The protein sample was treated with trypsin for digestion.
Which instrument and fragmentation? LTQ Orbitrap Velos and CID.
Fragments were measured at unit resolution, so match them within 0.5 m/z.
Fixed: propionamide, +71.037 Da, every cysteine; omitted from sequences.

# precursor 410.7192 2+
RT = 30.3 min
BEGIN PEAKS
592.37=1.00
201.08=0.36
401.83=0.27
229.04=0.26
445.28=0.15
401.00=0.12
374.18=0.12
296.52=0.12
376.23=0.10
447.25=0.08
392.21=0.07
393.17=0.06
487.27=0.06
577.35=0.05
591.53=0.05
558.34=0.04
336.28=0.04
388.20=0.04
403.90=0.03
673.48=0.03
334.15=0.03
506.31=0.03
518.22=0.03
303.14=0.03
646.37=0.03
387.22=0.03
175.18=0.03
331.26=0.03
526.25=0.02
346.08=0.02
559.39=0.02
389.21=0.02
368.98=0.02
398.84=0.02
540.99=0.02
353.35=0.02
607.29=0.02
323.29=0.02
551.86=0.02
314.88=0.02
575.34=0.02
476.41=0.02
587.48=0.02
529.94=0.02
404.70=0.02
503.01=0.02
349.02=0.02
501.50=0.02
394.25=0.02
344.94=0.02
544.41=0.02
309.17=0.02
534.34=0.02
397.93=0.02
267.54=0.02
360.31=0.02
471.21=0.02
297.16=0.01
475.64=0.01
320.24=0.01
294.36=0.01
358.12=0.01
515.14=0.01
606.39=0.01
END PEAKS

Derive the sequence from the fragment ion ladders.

The precursor appears at m/z 410.7192 with charge 2+; its neutral mass is 819.424 Da.

Reading from the C-terminal end, the y series starts at water plus a proton (19.018):
y1 175.18: +156.16 = R
y2 303.14: +127.96 = K/Q
y3 374.18: +71.04 = A
y4 445.28: +71.10 = A
y5 592.37: +147.09 = F
Taking the last y ion from MH+ leaves 228.06 = perhaps D + L/I, or E + V, or M + P, or N + N (order unknown)

b ladder from the N-terminus, baseline proton = 1.007:
b2 229.04: +228.03 = perhaps D + L/I, or E + V, or M + P, or N + N (order unknown)
b3 376.23: +147.19 = F
b4 447.25: +71.02 = A
b5 518.22: +70.97 = A
b6 646.37: +128.15 = K/Q
Step from the last b ion to MH+ less water: 156.05 = R

The steps fix [gap 228.03]FAA(K/Q)R, where a mass stands for residues that they leave open.

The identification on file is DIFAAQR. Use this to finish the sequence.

228.03: DI, 228.111 by calculation
The whole peptide comes to 819.424 Da, against 819.424 measured.

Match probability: 99%
Assignments: 175.18 (y1 +R), 303.14 (y2 +Q), 374.18 (y3 +A), 445.28 (y4 +A), 592.37 (y5 +F), 296.52 (y5²⁺), 229.04 (b2 +DI), 376.23 (b3 +F), 447.25 (b4 +A), 518.22 (b5 +A), 646.37 (b6 +Q), 201.08 (a2), 401.83 (parent-H2O²⁺)